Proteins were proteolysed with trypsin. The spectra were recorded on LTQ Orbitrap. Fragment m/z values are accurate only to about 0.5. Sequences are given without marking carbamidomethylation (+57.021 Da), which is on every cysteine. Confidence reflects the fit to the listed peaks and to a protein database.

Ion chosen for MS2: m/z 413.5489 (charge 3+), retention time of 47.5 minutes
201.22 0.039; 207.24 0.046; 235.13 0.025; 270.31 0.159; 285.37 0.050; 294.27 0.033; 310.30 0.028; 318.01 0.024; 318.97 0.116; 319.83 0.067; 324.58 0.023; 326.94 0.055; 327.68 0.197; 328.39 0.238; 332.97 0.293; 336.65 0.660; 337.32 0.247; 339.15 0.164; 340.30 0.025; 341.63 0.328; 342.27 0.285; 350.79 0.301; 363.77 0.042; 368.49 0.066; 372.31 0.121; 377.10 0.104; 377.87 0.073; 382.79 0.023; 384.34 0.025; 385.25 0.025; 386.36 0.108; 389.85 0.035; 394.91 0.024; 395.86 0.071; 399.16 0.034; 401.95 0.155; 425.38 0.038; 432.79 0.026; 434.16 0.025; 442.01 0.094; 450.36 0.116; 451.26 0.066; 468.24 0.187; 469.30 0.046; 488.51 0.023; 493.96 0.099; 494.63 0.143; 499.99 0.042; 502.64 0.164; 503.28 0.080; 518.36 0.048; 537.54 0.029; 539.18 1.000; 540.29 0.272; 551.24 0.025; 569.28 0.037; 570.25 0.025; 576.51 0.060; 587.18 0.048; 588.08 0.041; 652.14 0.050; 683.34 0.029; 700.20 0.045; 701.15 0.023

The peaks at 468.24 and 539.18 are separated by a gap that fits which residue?
A difference of 70.94 is observed; it matches alanine (A), residue mass 71.04.

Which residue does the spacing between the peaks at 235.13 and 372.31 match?
A difference of 137.18 is observed; it matches histidine (H), residue mass 137.06.

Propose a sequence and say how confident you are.
SFHQSLAEWK(+6)
Certainty: almost certain

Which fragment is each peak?
- y2, 339.15
- y3, 468.24
- y4, 539.18
- y4 2+, 270.31
- y8 2+, 502.64
- b2, 235.13
- b3, 372.31
- b5, 587.18
- b6 2+, 350.79
- b7 2+, 386.36
- y8-H2O 2+, 493.96
- b6-H2O 2+, 341.63
- y3 isotope, 469.30
- y4 isotope, 540.29

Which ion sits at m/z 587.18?
The ion at m/z 587.18 is b5, corresponding to the first 5 residues (SFHQS), charge 1+.

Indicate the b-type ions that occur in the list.
b2, b3, b5, b6 and b7.

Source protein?
Sodium/potassium-transporting ATPase subunit beta-3 (Atp1b3, P97370), residues 8 to 17.

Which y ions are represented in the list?
y2, y3, y4 and y8.